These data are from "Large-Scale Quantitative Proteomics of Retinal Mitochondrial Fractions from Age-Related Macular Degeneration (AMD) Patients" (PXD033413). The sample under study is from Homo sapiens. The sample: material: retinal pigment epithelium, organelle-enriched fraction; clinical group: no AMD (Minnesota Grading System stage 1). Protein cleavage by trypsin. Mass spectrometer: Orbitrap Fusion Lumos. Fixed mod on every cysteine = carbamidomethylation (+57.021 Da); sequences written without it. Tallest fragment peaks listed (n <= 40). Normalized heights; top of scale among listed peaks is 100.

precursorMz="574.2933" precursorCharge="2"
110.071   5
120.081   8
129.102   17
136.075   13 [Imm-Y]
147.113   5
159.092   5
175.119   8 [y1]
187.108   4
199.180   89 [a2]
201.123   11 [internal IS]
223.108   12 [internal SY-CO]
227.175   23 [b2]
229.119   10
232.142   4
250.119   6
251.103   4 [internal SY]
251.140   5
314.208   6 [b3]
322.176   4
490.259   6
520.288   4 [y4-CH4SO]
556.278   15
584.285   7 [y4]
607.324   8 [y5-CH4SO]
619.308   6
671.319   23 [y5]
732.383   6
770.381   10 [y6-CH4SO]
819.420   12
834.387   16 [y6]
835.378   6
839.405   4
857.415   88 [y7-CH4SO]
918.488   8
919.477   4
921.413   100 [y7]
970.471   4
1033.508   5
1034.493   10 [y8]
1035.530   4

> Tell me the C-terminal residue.
R = arginine.

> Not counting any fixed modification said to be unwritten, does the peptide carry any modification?
Yes, report oxidation on M7.

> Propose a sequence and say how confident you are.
{"LISYSYM[+15.9949]VR": "almost certain, 99%"}